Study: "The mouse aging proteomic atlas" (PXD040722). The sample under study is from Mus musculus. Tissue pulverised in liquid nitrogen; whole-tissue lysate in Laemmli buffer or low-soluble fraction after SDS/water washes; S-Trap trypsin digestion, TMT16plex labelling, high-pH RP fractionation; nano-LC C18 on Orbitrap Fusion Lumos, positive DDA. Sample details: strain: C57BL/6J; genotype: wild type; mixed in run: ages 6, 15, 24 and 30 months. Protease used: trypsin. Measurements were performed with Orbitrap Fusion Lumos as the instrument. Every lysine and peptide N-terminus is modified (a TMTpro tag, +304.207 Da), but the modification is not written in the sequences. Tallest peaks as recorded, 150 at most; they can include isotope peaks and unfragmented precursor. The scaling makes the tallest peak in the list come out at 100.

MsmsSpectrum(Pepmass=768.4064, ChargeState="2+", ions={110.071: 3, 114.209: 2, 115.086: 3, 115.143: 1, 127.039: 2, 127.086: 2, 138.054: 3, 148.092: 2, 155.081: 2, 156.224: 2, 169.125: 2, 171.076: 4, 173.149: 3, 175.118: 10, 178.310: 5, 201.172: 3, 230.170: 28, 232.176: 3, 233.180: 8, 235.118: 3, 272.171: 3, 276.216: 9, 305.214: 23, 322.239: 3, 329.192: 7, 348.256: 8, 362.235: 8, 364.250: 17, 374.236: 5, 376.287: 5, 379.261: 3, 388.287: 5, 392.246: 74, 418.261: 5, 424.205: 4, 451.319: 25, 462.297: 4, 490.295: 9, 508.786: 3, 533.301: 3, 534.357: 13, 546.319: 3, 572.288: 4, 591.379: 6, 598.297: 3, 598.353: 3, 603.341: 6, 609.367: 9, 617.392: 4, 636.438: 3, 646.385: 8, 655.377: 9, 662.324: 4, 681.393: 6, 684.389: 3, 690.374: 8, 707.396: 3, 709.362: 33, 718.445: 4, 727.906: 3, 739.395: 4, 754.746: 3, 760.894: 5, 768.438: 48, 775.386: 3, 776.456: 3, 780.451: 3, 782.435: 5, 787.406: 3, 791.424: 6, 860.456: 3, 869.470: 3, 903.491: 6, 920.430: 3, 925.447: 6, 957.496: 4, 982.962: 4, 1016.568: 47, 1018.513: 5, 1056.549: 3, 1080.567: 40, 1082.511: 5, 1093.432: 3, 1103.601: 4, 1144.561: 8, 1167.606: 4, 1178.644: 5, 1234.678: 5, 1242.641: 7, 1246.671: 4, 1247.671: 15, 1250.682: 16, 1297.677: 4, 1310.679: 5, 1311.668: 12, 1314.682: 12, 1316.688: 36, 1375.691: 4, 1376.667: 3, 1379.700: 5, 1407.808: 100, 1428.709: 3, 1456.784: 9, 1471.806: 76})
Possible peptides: {"SPGGSTM[+15.9949]M[+15.9949]K": "99%"}
PTMs: oxidation on M7 and oxidation on M8
Calculated mass: 1534.7980 Da
Precursor mass error: +0.1 ppm
Explained intensity: 24%
Protein match: Paralemmin-1 (Palm, Q9Z0P4)
Species: Mus musculus
Neutral mass: 1534.798 Da
Fragment ions: 451.32 y1 +K, 598.35 y2 +M[+15.9949], 1144.56 y8, 392.25 b1 +S, 546.32 b3 +PG, 603.34 b4 +G, 690.37 b5 +S, 791.42 b6 +T, 534.36 y2-CH4SO, 681.39 y3-CH4SO, 782.44 y4-CH4SO, 869.47 y5-CH4SO, 1080.57 y8-CH4SO, 364.25 a1, 305.21 tag ion